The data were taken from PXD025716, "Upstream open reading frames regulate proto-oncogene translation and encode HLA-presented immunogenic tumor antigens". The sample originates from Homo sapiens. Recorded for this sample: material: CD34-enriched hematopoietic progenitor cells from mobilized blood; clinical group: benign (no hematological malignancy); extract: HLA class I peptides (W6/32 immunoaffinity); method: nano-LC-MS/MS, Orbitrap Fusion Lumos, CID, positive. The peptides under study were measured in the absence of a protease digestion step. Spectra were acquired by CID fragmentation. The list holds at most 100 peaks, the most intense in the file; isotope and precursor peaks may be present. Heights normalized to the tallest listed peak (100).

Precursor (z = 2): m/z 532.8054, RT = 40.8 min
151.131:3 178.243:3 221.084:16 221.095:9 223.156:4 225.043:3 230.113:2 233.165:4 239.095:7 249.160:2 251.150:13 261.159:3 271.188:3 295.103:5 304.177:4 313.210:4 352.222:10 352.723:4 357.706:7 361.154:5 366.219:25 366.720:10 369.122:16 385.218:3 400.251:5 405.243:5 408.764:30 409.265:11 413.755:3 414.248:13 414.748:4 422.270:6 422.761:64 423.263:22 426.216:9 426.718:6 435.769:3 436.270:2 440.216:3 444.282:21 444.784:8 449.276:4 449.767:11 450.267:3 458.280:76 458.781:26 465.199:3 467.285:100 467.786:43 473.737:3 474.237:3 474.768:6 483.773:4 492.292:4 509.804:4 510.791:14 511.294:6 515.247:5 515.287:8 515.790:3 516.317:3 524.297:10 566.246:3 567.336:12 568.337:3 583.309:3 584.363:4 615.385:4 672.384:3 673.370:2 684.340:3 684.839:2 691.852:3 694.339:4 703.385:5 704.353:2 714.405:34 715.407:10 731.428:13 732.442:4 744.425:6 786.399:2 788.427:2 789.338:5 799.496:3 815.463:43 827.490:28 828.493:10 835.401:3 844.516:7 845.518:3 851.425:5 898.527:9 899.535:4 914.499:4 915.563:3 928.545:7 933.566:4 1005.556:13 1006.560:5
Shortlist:
1. RRATVFLAM (confidence 99%)
Theoretical neutral mass: 1063.5961 Da; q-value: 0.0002; Organism: Homo sapiens; Order taken from the database: A3-V5
Fragment ions:
y2: 221.095
internal FL-CO: 233.165
internal FL: 261.159
b2: 313.210
b6-NH3++: 357.706
b6++: 366.219
b6++ iso1: 366.720
b7-H2O++: 413.755
b7-NH3++: 414.248
b7-NH3++ iso1: 414.748
b7++: 422.761
b7++ iso1: 423.263
b8-H2O++: 449.276
b8-NH3++: 449.767
b8-NH3++ iso1: 450.267
b8++: 458.280
b8++ iso1: 458.781
b4-H2O: 467.285
p-NH3++: 524.297
b5-NH3: 567.336
b5-NH3 iso1: 568.337
b5: 584.363
b6-NH3: 714.405
b6-NH3 iso1: 715.407
b6: 731.428
b7-NH3: 827.490
b7-NH3 iso1: 828.493
b7: 844.516
b7 iso1: 845.518
b8-NH3: 898.527
b8-NH3 iso1: 899.535